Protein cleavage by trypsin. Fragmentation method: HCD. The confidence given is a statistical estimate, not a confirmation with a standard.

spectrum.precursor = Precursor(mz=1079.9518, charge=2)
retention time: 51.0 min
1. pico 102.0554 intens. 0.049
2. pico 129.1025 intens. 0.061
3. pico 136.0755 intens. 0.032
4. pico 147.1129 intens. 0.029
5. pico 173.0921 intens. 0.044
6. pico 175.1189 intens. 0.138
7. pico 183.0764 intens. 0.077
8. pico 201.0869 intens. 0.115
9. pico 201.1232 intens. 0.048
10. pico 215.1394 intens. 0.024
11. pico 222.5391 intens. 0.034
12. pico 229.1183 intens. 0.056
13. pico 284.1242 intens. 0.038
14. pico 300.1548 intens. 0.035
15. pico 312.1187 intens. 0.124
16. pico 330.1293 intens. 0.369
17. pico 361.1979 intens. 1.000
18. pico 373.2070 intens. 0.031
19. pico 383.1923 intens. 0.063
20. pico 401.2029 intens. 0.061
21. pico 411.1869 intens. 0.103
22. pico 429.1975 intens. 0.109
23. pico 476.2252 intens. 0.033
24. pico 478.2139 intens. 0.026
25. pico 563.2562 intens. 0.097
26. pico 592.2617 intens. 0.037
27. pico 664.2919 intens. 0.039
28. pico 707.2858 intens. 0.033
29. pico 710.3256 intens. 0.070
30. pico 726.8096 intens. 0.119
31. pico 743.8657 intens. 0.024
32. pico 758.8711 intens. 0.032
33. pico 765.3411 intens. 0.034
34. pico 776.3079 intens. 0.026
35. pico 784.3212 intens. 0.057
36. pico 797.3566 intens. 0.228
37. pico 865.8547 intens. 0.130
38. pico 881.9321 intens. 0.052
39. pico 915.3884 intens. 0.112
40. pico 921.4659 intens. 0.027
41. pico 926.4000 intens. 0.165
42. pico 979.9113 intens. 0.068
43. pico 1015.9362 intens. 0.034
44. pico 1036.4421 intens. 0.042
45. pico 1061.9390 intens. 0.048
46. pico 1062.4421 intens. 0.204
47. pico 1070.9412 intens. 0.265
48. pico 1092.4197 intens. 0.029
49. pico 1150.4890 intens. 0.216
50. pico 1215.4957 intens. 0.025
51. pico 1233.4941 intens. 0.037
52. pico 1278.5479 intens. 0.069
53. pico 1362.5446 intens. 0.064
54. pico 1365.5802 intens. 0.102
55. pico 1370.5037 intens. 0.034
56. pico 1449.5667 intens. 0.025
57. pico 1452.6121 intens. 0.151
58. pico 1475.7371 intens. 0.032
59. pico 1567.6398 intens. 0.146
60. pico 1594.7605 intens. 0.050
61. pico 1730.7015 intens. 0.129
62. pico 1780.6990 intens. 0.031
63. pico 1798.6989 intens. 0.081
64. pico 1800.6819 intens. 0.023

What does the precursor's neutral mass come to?
The m/z less the proton mass (1.00728), all multiplied by 2, is 2157.889 Da.

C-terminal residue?
Arginine (R).

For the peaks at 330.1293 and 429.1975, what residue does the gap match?
The peaks are 99.0682 apart, matching valine (V) with residue mass 99.0684.

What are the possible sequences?
EAEVYDSSQSHESFSDWR
Confidence in the match: 0.99

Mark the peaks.
175.1189 y1, 361.1979 y2, 476.2252 y3, 563.2562 y4, 710.3256 y5, 797.3566 y6, 926.4000 y7, 1150.4890 y9, 1278.5479 y10, 1365.5802 y11, 1452.6121 y12, 726.8096 y12++, 1567.6398 y13, 784.3212 y13++, 1730.7015 y14, 865.8547 y14++, 915.3884 y15++, 979.9113 y16++, 201.0869 b2, 330.1293 b3, 429.1975 b4, 592.2617 b5, 707.2858 b6, 1233.4941 b11, 1362.5446 b12, 1449.5667 b13, 1798.6989 b16, 183.0764 b2-H2O, 312.1187 b3-H2O, 411.1869 b4-H2O, 776.3079 b7-H2O, 1215.4957 b11-H2O, 1780.6990 b16-H2O, 102.0554 a1, 173.0921 a2, 401.2029 a4, 1070.9412 precursor-H2O++, 201.1232 int EV-CO, 229.1183 int EV, 300.1548 int AEV, 136.0755 Imm-Y

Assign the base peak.
Ion: y2. m/z: 361.1979. Corresponds to the last 2 residues (WR), charge 1+.